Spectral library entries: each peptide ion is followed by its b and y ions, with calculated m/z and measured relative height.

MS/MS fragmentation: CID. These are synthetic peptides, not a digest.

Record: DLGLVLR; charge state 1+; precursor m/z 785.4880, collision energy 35
229.12 <10> b2
286.14 <60> b3
399.22 <70> b4
498.29 <50> b5
557.38 <40> y5
611.38 <20> b6
670.46 <999> y6

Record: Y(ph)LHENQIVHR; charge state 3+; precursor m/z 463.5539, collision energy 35
156.59 <10> y2^2
175.12 <50> y1
206.13 <50> y3^2
262.67 <40> y4^2
312.18 <210> y2
326.70 <10> y5^2
357.12 <30> b2
369.14 <80> b5^2
383.72 <20> y6^2
411.25 <999> y3
433.17 <330> b6^2
448.24 <50> y7^2
489.71 <70> b7^2
494.18 <40> b3
516.77 <110> y8^2
524.33 <240> y4
539.24 <10> b8^2
607.77 <30> b9^2
623.22 <30> b4
737.27 <70> b5
865.32 <400> b6
978.41 <60> b7

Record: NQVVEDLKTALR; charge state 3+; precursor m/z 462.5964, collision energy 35
230.65 <10> y4^2
243.11 <100> b2
342.18 <60> b3
351.24 <190> y6^2
408.75 <20> y7^2
441.25 <10> b4
473.27 <70> y8^2
522.81 <270> y9^2
572.34 <999> y10^2
636.37 <20> y11^2
685.32 <30> b6

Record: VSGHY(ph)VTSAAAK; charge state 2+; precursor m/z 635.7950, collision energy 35
218.15 <70> y2
244.13 <40> b3
289.19 <90> y3
324.19 <10> y7^2
360.22 <100> y4
381.19 <100> b4
447.26 <120> y5
456.19 <30> b8^2
491.71 <60> b9^2
514.23 <529> y9^2
527.22 <70> b10^2
542.74 <999> y10^2
548.30 <200> y6
562.74 <90> b11^2
586.26 <929> y11^2
624.22 <310> b5
647.37 <170> y7
723.29 <110> b6
824.33 <80> b7
890.40 <330> y8
911.37 <60> b8
982.40 <90> b9
1027.46 <40> y9
1053.44 <290> b10
1084.48 <30> y10
1124.48 <250> b11

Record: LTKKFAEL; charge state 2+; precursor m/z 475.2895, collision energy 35
215.14 <170> b2
261.14 <30> y2
332.18 <10> y3
343.23 <30> b3
345.22 <20> b6^2
368.22 <220> y6^2
409.74 <290> b7^2
418.75 <999> y7^2
607.34 <220> y5
618.40 <60> b5
689.43 <130> b6
735.44 <490> y6
818.48 <160> b7
836.49 <170> y7

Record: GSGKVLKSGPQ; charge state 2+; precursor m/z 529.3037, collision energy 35
244.13 <200> y2
258.64 <10> y5^2
301.15 <70> y3
330.18 <100> b4
388.18 <140> y4
407.74 <10> b9^2
429.25 <529> b5
456.27 <60> b10^2
457.28 <170> y9^2
500.79 <50> y10^2
516.28 <280> y5
542.33 <220> b6
629.36 <999> y6
670.42 <110> b7
728.43 <799> y7
757.46 <40> b8
814.48 <80> b9
856.53 <20> y8
911.53 <40> b10
913.55 <20> y9

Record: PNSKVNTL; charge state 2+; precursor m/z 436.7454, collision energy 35
132.10 <27> y1
212.10 <233> b2
233.15 <96> y2
299.14 <41> b3
347.19 <27> y3
371.20 <274> b7^2
388.22 <27> y7^2
427.23 <999> b4
526.30 <68> b5
574.36 <55> y5
640.34 <110> b6
661.39 <493> y6
741.39 <82> b7
775.43 <287> y7

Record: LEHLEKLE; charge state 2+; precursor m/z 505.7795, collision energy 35
148.06 <20> y1
243.13 <50> b2
261.14 <60> y2
311.66 <20> b5^2
375.71 <30> b6^2
380.19 <110> b3
384.72 <999> y6^2
389.24 <40> y3
432.25 <150> b7^2
449.24 <90> y7^2
493.28 <70> b4
518.28 <90> y4
622.32 <60> b5
631.37 <140> y5
750.41 <60> b6
768.43 <100> y6
863.50 <70> b7

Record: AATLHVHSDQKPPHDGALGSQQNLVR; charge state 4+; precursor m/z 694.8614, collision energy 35
244.13 <50> b3
274.19 <110> y2
311.49 <20> b9^3
354.18 <10> b10^3
357.21 <20> b4
365.70 <30> b7^2
379.22 <40> y6^2
387.27 <80> y3
396.88 <10> b11^3
409.22 <20> b8^2
422.74 <70> y7^2
451.25 <50> y8^2
466.73 <100> b9^2
494.27 <60> b5
501.31 <340> y4
507.79 <110> y9^2
530.76 <60> b10^2
545.61 <80> b15^3
564.61 <30> b16^3
571.82 <20> y11^2
572.98 <30> y16^3
588.29 <400> b17^3
593.34 <100> b6
594.81 <190> b11^2
615.66 <190> y17^3
625.99 <999> b18^3
629.37 <509> y5
643.34 <20> b12^2
644.99 <380> b19^3
654.00 <20> y18^3
674.00 <250> b20^3
683.02 <150> y19^3
716.69 <290> b21^3
728.70 <70> y20^3
730.40 <80> b7
746.39 <50> y14^2
757.43 <200> y6
759.38 <260> b22^3
760.39 <300> b14^2
761.72 <110> y21^3
794.91 <290> y15^2
797.39 <190> b23^3
807.41 <460> y22^3
817.43 <80> b8
835.09 <190> b24^3
844.46 <200> y7
845.11 <300> y23^3
846.42 <90> b16^2
858.96 <50> y16^2
868.11 <130> b25^3
878.79 <549> y24^3
881.93 <230> b17^2
901.48 <669> y8
902.47 <330> y25^3
922.99 <70> y17^2
932.46 <300> b9
938.48 <270> b18^2
966.99 <140> b19^2
980.50 <30> y18^2
1010.50 <80> b20^2
1014.57 <130> y9
1024.02 <50> y19^2
1060.52 <40> b10
1074.53 <90> b21^2
1085.61 <20> y10
1092.55 <30> y20^2
1142.63 <70> y11
1188.61 <20> b11
1257.65 <20> y12

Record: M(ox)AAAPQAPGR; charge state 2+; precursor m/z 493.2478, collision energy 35
219.08 <420> b2
290.12 <370> b3
313.17 <20> y6^2
329.19 <90> y3
348.69 <90> y7^2
361.15 <190> b4
384.21 <120> y8^2
400.23 <200> y4
419.73 <20> y9^2
458.21 <10> b5
528.29 <10> y5
586.27 <160> b6
625.34 <370> y6
657.30 <50> b7
696.38 <999> y7
767.42 <140> y8
838.45 <10> y9